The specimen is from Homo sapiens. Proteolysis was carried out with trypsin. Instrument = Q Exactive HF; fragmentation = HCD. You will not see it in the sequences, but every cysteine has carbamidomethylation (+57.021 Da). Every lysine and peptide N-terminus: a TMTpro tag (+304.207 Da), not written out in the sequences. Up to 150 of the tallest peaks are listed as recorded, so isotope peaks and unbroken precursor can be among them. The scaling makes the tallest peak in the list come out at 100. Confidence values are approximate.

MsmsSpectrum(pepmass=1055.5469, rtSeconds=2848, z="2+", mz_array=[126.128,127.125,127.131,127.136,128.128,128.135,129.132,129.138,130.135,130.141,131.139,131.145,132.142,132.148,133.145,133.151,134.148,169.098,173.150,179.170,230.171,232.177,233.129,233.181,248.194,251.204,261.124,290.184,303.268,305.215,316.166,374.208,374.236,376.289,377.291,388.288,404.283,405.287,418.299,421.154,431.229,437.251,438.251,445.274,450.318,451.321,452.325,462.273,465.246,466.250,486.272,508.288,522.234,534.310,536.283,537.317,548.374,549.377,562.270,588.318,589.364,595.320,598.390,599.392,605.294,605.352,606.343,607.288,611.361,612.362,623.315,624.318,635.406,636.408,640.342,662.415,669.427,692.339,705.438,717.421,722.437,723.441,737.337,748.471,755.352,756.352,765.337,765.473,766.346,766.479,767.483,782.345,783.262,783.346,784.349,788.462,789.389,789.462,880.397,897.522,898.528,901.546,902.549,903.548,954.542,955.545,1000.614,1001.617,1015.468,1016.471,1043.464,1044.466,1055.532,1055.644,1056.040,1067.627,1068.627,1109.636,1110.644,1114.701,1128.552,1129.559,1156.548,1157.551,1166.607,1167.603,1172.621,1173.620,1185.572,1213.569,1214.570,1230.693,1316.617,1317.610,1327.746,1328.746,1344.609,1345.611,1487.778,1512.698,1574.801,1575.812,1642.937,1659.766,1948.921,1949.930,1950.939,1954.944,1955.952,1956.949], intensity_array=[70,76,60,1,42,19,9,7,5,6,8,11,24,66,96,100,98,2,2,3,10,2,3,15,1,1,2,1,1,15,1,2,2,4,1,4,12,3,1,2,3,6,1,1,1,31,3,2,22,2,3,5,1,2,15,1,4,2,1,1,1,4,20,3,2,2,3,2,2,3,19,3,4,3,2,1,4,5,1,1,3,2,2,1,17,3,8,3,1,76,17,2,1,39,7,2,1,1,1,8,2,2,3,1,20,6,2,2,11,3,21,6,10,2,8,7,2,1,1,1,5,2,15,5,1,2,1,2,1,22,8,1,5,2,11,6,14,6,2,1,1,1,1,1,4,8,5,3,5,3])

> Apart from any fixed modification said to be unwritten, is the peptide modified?
No, none to report.

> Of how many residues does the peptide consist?
The peptide has 13 residues.

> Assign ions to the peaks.
ion	m/z
y1 +K	451.321
y2 +F	598.390
y3 +A	669.427
y4 +P	766.479
y5 +M	897.522
y6 +G	954.542
y7 +L	1067.627
y8 +Y	1230.693
y9 +P	1327.746
y10 +C	1487.778
y11 +S	1574.801
b1 +C	465.246
b2 +A	536.283
b3 +S	623.315
b4 +C	783.346
b5 +P	880.397
b6 +Y	1043.464
b7 +L	1156.548
b8 +G	1213.569
b9 +M	1344.609
b11 +PA	1512.698
b12 +F	1659.766
y4-H2O	748.471
b4-H2O	765.337
a1	437.251
a2	508.288
a3	595.320
a4	755.352
a6	1015.468
a7	1128.552
a8	1185.572
a9	1316.617
PA internal	169.098
PY-CO internal	233.129
PY internal	261.124
PAF internal	316.166
PYL internal	374.208
CPY internal	421.154
PYLG internal	431.229
PYLGM internal	562.270
whole tag	305.215
reporter	126.128
reporter	127.125
reporter	127.131
reporter	127.136
reporter	128.128
reporter	128.135
reporter	129.132
reporter	129.138
reporter	130.135
reporter	130.141
reporter	131.139
reporter	131.145
reporter	132.142
reporter	132.148
reporter	133.145
reporter	133.151
reporter	134.148
a1 M+1	438.251
y1 M+1	452.325
b1 M+1	466.250
y2 M+1	599.392
b3 M+1	624.318
a4 M+1	756.352
b4-H2O M+1	766.346
y4 M+1	767.483
b4 M+1	784.349
y5 M+1	898.528
y6 M+1	955.545
a6 M+1	1016.471
b6 M+1	1044.466
y7 M+1	1068.627
a7 M+1	1129.559
b7 M+1	1157.551
b8 M+1	1214.570
a9 M+1	1317.610
y9 M+1	1328.746
b9 M+1	1345.611
y11 M+1	1575.812

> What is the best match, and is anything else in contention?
{"CASCPYLGMPAFK": "very strong"}

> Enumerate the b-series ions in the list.
b1, b2, b3, b4, b5, b6, b7, b8, b9, b11 and b12.

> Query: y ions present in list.
y1, y2, y3, y4, y5, y6, y7, y8, y9, y10 and y11.